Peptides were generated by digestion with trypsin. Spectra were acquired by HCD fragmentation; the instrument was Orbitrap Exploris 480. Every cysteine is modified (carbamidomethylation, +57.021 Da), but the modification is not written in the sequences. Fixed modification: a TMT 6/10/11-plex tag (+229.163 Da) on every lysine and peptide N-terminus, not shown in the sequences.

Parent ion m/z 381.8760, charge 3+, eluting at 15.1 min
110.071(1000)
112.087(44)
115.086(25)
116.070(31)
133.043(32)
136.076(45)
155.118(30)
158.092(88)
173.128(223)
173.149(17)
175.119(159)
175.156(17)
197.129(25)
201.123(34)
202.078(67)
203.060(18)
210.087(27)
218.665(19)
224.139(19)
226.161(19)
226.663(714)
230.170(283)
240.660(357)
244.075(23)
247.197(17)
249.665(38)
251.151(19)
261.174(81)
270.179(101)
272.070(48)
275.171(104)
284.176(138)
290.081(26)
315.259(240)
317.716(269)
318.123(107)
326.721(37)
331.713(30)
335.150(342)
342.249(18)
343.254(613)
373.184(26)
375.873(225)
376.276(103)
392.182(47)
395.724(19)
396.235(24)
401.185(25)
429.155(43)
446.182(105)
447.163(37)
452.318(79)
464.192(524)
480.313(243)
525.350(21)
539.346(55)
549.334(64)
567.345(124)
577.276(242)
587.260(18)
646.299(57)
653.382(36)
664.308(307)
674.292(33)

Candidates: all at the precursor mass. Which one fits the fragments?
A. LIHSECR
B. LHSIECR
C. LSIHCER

Choice B (LHSIECR).

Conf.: near certain
Fragment ions: 175.119 y1, 335.150 y2, 464.192 y3, 577.276 y4, 664.308 y5, 401.185 y6++, 343.254 b1, 480.313 b2, 240.660 b2++, 567.345 b3, 284.176 b3++, 158.092 y1-NH3, 318.123 y2-NH3, 446.182 y3-H2O, 447.163 y3-NH3, 646.299 y5-H2O, 392.182 y6-H2O++, 549.334 b3-H2O, 275.171 b3-H2O++, 331.713 b4-H2O++, 396.235 b5-H2O++, 315.259 a1, 452.318 a2, 539.346 a3, 375.873 precursor-H2O+++, 173.128 int. SI-CO, 201.123 int. SI, 272.070 int. EC-H2O, 290.081 int. EC, 110.071 immonium H, 112.087 immonium R-NH3, 133.043 immonium C(cam), 230.170 cleaved tag